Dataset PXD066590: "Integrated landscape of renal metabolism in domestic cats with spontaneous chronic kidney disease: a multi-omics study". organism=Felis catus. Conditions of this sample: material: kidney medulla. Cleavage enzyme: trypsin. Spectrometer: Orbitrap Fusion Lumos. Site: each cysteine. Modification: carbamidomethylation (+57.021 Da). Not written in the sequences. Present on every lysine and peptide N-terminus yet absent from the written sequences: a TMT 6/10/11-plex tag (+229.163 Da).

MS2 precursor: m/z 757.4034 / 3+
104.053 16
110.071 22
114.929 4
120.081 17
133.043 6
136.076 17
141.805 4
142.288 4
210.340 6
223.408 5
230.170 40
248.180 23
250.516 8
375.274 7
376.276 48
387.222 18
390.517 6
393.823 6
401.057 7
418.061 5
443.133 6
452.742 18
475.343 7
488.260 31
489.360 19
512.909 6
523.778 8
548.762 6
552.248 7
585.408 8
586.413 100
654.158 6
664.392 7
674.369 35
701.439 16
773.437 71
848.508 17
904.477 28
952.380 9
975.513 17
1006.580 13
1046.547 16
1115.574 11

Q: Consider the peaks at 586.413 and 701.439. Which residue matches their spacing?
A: The gap is 115.026, which matches aspartate (D), residue mass 115.027.

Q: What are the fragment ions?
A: {"y3": 586.413, "b5": 773.437, "y1": 376.276, "whole tag": 230.170, "b4": 674.369, "b6": 904.477, "y2": 489.360, "y5": 848.508, "Imm-F": 120.081, "b7": 975.513, "Imm-M": 104.053, "y4": 701.439, "b8": 1046.547, "y7": 1006.580, "b9-H2O": 1115.574}

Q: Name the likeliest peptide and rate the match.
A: {"QSTQVMAASMSAFDPLK": 0.99}

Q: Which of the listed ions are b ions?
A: b4, b5, b6, b7 and b8.

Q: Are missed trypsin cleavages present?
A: Count: 0.

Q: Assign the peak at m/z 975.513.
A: You are looking at b7 at m/z 975.513, which corresponds to the first 7 residues (QSTQVMA), charge 1+.